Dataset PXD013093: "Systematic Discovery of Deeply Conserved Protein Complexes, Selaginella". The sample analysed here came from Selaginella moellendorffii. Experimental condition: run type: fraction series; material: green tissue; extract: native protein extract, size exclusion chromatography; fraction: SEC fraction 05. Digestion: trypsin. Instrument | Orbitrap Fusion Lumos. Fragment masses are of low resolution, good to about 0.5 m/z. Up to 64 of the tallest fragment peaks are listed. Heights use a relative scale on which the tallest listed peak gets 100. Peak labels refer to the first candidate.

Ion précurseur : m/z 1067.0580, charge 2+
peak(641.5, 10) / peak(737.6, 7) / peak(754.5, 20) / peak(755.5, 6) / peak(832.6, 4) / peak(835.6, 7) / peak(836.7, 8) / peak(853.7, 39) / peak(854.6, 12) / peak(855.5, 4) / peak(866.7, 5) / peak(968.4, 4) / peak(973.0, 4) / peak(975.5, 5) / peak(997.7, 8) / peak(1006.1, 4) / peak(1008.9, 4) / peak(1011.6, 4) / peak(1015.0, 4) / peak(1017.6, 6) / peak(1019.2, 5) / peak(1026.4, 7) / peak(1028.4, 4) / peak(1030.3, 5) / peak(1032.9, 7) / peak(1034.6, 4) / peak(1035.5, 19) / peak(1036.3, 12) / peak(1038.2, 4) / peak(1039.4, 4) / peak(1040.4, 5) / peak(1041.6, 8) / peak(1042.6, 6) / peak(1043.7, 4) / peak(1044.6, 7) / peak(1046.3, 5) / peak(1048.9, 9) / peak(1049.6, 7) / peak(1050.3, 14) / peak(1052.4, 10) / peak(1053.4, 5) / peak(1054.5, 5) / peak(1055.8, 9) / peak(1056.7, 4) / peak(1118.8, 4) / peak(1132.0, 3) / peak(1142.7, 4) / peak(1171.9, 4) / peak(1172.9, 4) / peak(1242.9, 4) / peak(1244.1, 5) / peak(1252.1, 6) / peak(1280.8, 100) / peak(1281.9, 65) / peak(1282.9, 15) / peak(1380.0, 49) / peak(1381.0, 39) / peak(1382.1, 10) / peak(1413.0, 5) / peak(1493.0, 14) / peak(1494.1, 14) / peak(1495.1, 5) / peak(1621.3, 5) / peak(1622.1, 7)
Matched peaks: b7 641.5, b8-NH3 737.6, b8 754.5, b8 13C 755.5, y8 832.6, b9-H2O 835.6, b9-NH3 836.7, b9 853.7, b9 13C 854.6, y12 1280.8, y12 13C 1281.9, y13 1380.0, y13 13C 1381.0, b14-H2O 1413.0, y14 1493.0, y14 13C 1494.1
Putative IDs: {"ALQEAGAIVPTSYEGLESAVK": "90%"}
Error: +0.6 ppm; Intensity explained: 58%; Cleavages seen: 4 of 20; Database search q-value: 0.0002